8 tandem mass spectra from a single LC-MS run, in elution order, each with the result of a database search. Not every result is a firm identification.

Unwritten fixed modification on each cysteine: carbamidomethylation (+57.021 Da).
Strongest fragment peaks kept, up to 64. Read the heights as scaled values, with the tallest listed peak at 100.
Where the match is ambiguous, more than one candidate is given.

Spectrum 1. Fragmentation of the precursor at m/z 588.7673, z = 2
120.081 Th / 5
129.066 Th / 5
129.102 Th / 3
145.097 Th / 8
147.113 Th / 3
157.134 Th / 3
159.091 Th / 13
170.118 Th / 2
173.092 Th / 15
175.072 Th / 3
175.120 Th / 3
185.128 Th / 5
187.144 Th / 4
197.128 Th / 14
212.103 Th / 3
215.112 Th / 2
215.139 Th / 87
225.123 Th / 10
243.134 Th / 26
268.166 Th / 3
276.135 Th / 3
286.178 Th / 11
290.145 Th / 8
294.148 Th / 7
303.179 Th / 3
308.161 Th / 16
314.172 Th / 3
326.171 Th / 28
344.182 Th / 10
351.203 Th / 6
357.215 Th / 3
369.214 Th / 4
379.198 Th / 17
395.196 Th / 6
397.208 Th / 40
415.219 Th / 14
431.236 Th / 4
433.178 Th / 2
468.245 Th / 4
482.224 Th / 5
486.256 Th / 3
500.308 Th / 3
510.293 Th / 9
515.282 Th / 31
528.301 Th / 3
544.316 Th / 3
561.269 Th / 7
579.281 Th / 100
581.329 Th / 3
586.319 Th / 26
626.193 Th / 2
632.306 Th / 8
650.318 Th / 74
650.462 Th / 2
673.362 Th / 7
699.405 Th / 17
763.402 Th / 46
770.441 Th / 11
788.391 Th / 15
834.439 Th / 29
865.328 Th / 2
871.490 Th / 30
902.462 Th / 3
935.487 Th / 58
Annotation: {"y1": 175.120, "y2": 303.179, "y3": 431.236, "y4": 544.316, "y5": 673.362, "y6": 788.391, "a2": 175.072, "immonium W": 159.091}
First choice: DSWDEIQQR
Confidence: good, 90%
Likely also present: EITALAPSTM[Oxidation]K/2 at m/z 589.31, with y1 147.113, b2 243.134, y2 294.148, b3 344.182, y3 395.196, b4 415.219, b5 528.301, y5 579.281, y6 650.318, y7 763.402, y8 834.439, y9 935.487

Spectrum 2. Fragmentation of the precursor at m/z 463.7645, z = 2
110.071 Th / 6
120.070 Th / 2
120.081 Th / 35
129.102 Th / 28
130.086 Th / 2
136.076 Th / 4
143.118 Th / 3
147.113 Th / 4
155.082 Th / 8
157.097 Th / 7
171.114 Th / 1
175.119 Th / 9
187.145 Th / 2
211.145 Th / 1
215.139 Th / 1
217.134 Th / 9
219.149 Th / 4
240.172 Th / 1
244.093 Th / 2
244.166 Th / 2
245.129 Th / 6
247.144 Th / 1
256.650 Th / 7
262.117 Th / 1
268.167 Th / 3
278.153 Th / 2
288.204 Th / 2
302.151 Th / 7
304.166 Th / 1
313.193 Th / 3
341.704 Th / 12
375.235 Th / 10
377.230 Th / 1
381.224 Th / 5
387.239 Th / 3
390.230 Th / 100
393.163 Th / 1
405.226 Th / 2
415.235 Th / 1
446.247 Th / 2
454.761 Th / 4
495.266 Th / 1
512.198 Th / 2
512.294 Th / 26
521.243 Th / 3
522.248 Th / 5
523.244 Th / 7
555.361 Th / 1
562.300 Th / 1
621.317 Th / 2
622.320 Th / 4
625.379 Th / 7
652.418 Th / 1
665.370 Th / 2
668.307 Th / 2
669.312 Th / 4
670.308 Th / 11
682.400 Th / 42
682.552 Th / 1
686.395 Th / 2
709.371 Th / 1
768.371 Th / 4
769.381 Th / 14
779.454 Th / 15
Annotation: {"y1": 175.119, "y2": 288.204, "y3": 375.235, "y4": 512.294, "y4++": 256.650, "y5": 625.379, "y5++": 313.193, "y6": 682.400, "y6++": 341.704, "y7": 779.454, "y7++": 390.230, "b2": 245.129, "b3": 302.151, "b4": 415.235, "y4-NH3": 495.266, "y6-NH3": 665.370, "y7-H2O++": 381.224, "b6-H2O": 621.317, "a2": 217.134, "a4": 387.239, "parent-H2O++": 454.761, "int(GI-CO)": 143.118, "int(PG)": 155.082, "int(GI)": 171.114, "int(PGI)": 268.167, "int(PGIH)": 405.226, "immonium H": 110.071, "immonium F": 120.081}
First choice: FPGIHSLR
Confidence: firm, 99%

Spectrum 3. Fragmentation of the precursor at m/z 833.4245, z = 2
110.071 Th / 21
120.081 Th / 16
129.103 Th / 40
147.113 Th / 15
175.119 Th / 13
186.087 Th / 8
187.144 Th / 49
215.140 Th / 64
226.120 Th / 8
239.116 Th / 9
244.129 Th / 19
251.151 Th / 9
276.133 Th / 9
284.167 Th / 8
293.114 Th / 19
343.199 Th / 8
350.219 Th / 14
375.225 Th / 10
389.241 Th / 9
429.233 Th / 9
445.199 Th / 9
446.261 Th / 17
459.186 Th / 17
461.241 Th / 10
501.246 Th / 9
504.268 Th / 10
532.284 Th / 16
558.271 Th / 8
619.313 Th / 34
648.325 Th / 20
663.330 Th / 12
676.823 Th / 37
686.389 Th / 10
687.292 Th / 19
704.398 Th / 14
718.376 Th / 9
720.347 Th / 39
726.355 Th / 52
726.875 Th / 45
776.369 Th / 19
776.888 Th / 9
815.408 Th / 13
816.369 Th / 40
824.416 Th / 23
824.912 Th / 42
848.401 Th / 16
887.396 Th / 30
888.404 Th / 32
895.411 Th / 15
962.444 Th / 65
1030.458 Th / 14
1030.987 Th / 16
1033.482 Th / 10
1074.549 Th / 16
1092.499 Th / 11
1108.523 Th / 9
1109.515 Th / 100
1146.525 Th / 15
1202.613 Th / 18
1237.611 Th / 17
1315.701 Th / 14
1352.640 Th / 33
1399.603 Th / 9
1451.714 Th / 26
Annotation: {"y1": 175.119, "y4": 461.241, "y5": 532.284, "y6": 663.330, "y7": 720.347, "y8": 848.401, "y9": 962.444, "y10": 1109.515, "y11": 1237.611, "y11++": 619.313, "y12": 1352.640, "y12++": 676.823, "y13": 1451.714, "y13++": 726.355, "b2": 215.140, "b4": 429.233, "b6": 704.398, "y10-NH3": 1092.499, "b6-H2O": 686.389, "a2": 187.144, "parent-H2O++": 824.416, "parent-NH3++": 824.912, "int(QG)": 186.087, "int(DK)": 244.129, "int(VDK)": 343.199, "immonium F": 120.081}
First choice: TLVDKFNQGMANTAR
Confidence: firm, 99%

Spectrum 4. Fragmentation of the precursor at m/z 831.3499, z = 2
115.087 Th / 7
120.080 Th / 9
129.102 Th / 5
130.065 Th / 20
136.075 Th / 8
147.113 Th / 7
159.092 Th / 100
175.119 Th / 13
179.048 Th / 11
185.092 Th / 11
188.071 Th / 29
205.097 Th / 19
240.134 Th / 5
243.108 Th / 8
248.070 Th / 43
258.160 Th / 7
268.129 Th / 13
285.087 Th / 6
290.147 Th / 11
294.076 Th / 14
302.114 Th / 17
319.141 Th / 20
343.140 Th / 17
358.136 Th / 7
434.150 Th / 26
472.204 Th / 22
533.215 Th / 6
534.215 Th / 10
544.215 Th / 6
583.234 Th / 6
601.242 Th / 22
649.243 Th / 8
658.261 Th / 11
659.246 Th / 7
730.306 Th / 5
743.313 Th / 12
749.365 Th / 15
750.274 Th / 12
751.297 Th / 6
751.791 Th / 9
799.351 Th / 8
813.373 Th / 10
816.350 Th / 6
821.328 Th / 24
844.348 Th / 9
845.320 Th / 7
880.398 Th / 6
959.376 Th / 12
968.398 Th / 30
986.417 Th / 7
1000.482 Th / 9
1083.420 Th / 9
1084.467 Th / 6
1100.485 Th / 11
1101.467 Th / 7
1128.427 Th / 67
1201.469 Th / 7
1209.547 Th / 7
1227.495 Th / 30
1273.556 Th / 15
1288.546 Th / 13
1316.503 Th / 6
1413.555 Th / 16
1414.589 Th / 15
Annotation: {"y1": 205.097, "y2": 319.141, "b3": 240.134, "b8": 743.313, "b10": 986.417, "b11": 1101.467, "y2-NH3": 302.114, "y4-NH3": 544.215, "y5-H2O": 658.261, "y5-NH3": 659.246, "y6-H2O": 844.348, "y6-NH3": 845.320, "b10-H2O": 968.398, "b11-H2O": 1083.420, "a2": 115.087, "int(DNQ)": 358.136, "int(PSTAD)": 472.204, "int(PSTADE)": 601.242, "immonium W": 159.092}
First choice: AAPSTADEGWDNQNW
Confidence: good, 90%

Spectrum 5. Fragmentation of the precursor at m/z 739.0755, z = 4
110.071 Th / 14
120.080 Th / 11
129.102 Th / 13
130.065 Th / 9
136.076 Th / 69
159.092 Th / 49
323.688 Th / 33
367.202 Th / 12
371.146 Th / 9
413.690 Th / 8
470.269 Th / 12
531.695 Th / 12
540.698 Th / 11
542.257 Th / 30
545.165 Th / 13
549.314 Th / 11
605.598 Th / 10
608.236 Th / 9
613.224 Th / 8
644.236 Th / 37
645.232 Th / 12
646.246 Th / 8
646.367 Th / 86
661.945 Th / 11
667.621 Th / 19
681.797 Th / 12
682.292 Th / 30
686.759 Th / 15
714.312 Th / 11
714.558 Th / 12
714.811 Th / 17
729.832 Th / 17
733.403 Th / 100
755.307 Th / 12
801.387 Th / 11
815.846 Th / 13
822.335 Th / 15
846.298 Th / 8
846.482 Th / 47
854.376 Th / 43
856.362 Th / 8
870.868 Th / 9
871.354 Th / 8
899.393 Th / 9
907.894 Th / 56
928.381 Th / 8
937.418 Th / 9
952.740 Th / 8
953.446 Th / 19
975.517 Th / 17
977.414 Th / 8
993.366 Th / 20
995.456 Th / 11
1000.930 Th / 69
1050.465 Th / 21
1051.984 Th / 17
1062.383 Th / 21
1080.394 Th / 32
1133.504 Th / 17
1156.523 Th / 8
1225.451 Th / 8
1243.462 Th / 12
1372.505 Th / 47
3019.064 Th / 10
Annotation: {"y14++": 907.894, "y14+++": 605.598, "y15++": 1000.930, "y15+++": 667.621, "y16++": 1050.465, "y23++++": 714.312, "b6": 644.236, "b8": 854.376, "b9": 953.446, "y1-H2O": 129.102, "y13-NH3++": 870.868, "int(CSHC)": 545.165, "immonium H": 110.071, "immonium F": 120.080, "immonium W": 159.092, "y23++++ M+1": 714.558, "y23++++ M+2": 714.811}
First choice: VPGDDCPLVWGQCSHCFHMHCILK
Confidence: tentative, 60%

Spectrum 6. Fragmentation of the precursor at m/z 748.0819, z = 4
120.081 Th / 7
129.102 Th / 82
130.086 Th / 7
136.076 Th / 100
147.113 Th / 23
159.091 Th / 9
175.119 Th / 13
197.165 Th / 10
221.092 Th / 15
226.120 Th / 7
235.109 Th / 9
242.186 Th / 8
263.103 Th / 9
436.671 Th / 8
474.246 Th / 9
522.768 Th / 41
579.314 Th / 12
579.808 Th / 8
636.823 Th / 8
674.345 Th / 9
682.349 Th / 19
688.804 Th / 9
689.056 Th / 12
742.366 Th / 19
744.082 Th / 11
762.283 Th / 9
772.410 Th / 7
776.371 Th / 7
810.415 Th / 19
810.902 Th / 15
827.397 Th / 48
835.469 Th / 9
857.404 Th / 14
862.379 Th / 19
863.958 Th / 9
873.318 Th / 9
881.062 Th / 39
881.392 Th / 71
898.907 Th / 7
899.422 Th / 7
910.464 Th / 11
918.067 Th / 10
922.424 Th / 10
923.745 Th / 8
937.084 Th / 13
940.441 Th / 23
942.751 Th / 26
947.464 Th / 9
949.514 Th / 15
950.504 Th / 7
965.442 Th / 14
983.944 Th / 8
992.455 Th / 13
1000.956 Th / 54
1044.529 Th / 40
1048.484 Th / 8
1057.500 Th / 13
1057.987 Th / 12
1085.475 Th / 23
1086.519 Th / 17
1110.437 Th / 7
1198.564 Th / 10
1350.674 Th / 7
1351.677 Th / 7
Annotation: {"y1": 175.119, "y7": 835.469, "y8": 949.514, "y13++": 827.397, "y15++": 940.441, "y22+++": 881.062, "y23+++": 923.745, "y24+++": 942.751, "b2": 221.092, "b10": 1110.437, "immonium F": 120.081, "immonium Y": 136.076, "y22+++ M+1": 881.392}
First choice: YGQGGSCREDPEPFCYHNTFLLADR
Confidence: good, 90%
Likely also present: KIASEYYDDLPHYNSWIK/3 at m/z 748.03, with y1 147.113, b2 242.186, y6 810.415, y8 1044.529, b9 1085.475, b10 1198.564

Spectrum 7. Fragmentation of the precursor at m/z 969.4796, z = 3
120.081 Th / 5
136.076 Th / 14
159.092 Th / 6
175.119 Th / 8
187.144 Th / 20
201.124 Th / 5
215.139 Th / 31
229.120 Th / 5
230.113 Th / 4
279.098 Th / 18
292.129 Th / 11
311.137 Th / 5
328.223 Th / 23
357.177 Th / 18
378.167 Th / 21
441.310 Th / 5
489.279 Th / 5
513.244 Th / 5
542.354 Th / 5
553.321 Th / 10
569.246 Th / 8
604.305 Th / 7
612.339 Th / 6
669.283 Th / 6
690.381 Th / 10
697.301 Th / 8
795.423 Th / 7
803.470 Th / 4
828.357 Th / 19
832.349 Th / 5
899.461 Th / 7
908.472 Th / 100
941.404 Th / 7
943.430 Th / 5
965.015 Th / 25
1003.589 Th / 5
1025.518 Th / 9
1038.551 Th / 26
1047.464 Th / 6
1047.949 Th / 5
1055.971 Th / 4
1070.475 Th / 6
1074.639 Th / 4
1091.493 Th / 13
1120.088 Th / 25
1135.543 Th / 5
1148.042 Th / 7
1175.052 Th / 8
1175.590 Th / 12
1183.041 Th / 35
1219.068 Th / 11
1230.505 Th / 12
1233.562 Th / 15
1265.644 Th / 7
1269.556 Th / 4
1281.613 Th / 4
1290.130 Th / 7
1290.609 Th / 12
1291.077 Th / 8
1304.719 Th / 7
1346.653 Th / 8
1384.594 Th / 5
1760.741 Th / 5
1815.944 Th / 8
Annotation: {"y1": 175.119, "y4": 569.246, "y5": 697.301, "y6": 828.357, "y8": 1070.475, "y9": 1230.505, "y14": 1760.741, "y20++": 1183.041, "y21++": 1233.562, "y23++": 1346.653, "b2": 215.139, "b3": 328.223, "b4": 441.310, "b5": 542.354, "y17-H2O++": 1047.464, "y17-NH3++": 1047.949, "y22-NH3++": 1281.613, "a2": 187.144, "immonium F": 120.081}
First choice: TLLLTPVGTHLTNESVCEIMQSCFR
Confidence: good, 90%

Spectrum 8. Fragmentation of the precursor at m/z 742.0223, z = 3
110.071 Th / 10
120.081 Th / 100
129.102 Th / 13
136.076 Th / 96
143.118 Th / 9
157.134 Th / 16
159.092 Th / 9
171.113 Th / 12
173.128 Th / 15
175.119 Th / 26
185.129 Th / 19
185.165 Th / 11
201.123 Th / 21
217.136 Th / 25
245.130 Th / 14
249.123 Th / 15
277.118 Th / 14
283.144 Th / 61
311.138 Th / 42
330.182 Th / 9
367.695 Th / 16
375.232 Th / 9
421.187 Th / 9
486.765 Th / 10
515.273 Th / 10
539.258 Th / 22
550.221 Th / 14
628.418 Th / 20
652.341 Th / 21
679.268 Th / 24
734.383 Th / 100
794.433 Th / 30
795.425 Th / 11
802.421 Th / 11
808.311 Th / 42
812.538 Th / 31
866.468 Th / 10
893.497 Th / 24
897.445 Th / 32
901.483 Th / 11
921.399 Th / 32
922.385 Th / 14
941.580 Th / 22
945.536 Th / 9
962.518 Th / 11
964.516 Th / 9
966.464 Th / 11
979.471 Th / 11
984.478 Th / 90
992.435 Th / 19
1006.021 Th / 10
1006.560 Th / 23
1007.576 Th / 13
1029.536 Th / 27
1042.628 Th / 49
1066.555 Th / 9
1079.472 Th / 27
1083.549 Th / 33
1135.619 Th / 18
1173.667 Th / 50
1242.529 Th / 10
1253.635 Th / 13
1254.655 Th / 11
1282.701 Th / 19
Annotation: {"y1": 175.119, "y3": 421.187, "y5": 679.268, "y6": 808.311, "y7": 921.399, "y8": 992.435, "y9": 1079.472, "y10": 1242.529, "b2": 185.129, "b9-H2O": 964.516, "a2": 157.134, "immonium F": 120.081, "immonium Y": 136.076}
First choice: LATTALYFTYSALEEEMDR
Confidence: firm, 99%

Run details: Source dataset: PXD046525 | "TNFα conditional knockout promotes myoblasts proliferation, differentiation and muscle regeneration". Sample organism: Mus musculus. Experimental condition: material: primary myoblasts; genotype: floxed control (Tnf flox); time: 2 days differentiation; extract: cytoplasmic protein fraction. Proteins were cut into peptides with trypsin. Mass spectrometer Orbitrap Exploris 480, fragmentation HCD.